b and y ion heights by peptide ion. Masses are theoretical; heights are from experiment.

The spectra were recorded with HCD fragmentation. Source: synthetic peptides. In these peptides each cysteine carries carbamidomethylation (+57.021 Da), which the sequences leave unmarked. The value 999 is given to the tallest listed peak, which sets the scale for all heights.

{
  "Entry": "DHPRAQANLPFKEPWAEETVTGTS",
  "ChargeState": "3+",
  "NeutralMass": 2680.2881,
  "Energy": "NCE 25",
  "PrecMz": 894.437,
  "peakList": [[207.098, 325, "y2"], [253.093, 325, "b2"], [264.119, 87, "y3"], [365.167, 412, "y4"], [445.715, 250, "b8^2+"], [464.235, 87, "y5"], [502.257, 612, "b9^2+"], [550.783, 87, "b10^2+"], [624.318, 75, "b11^2+"], [688.365, 87, "b12^2+"], [752.886, 425, "b13^2+"], [776.380, 75, "b7"], [801.413, 225, "b14^2+"], [890.423, 125, "b8"], [929.971, 312, "b16^2+"], [994.492, 350, "b17^2+"], [1003.507, 400, "b9"], [1059.014, 437, "b18^2+"], [1109.537, 624, "b19^2+"], [1159.072, 999, "b20^2+"], [1209.595, 262, "b21^2+"], [1238.106, 137, "b22^2+"]]
}

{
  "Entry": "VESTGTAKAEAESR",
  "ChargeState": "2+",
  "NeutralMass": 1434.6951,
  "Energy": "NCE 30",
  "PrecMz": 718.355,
  "peakList": [[175.119, 60, "y1"], [229.118, 300, "b2"], [262.151, 410, "y2"], [316.150, 80, "b3"], [391.194, 30, "y3"], [395.706, 10, "y7^2+"], [417.198, 10, "b4"], [431.225, 20, "y8^2+"], [462.231, 130, "y4"], [474.219, 10, "b5"], [481.749, 30, "y9^2+"], [510.259, 140, "y10^2+"], [560.783, 230, "y11^2+"], [575.267, 20, "b6"], [591.273, 120, "y5"], [604.299, 999, "y12^2+"], [646.304, 40, "b7"], [662.310, 340, "y6"], [668.821, 360, "y13^2+"], [774.399, 20, "b8"], [790.405, 230, "y7"], [845.436, 40, "b9"], [861.442, 210, "y8"], [962.490, 100, "y9"], [974.479, 40, "b10"], [1019.512, 190, "y10"], [1045.516, 20, "b11"], [1120.559, 70, "y11"], [1174.559, 70, "b12"], [1207.591, 200, "y12"], [1336.634, 10, "y13"]]
}

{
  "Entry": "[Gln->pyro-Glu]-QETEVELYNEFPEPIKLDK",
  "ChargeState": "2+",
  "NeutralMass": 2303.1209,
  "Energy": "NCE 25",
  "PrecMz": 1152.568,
  "peakList": [[147.113, 260, "y1"], [262.140, 170, "y2"], [375.224, 280, "y3"], [471.172, 509, "b4"], [503.319, 300, "y4"], [570.241, 749, "b5"], [699.283, 949, "b6"], [713.456, 480, "y6"], [803.430, 350, "y13^2+"], [812.367, 679, "b7"], [867.951, 380, "y14^2+"], [917.485, 360, "y15^2+"], [939.551, 999, "y8"], [975.431, 280, "b8"], [1032.530, 230, "y17^2+"], [1086.619, 709, "y9"], [1218.516, 500, "b10"], [1329.705, 539, "y11"], [1492.768, 500, "y12"], [1605.852, 220, "y13"], [1734.895, 230, "y14"]]
}